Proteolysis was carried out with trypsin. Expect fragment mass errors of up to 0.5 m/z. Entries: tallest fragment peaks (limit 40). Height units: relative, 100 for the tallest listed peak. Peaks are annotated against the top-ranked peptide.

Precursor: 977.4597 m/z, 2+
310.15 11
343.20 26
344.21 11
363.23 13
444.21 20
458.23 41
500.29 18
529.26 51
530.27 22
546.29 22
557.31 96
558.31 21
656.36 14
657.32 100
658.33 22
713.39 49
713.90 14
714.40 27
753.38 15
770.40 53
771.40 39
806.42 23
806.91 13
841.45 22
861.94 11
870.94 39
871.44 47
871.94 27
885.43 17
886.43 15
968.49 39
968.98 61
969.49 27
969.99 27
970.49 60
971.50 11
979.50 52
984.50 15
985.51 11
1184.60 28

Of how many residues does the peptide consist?
A total of 18 residues.

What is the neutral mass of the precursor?
It is 1952.905 Da, since (m/z − 1.00728) × 2 gives that value.

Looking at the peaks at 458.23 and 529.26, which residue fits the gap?
The observed gap, 71.03, agrees with the residue mass of alanine (A), 71.04.

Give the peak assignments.
363.23 y3 +TDK
500.29 y4 +H
557.31 y5 +G
656.36 y6 +V
713.39 y7 +G
841.45 y8 +Q
970.49 y9 +E
1184.60 y11 +DV
806.42 y15 2+
870.94 y16 2+ +E
343.20 b3 +NVE
458.23 b4 +D
529.26 b5 +A
657.32 b6 +Q
770.40 b7 +L
885.43 b8 +D
984.50 b9 +V
861.94 y16-H2O 2+
753.38 b7-NH3
968.49 precursor-H2O 2+
530.27 b5 M+1
558.31 y5 M+1
658.33 b6 M+1
971.50 y9 M+1
985.51 b9 M+1

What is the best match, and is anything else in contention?
#1 NVEDAQLDVEQGVGHTDK (confidence 0.99)

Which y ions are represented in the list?
y3, y4, y5, y6, y7, y8, y9, y11, y15 and y16.

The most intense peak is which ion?
mz=657.32; ion=b6; description=the first 6 residues (NVEDAQ), charge 1+

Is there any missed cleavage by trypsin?
Missed cleavages: none.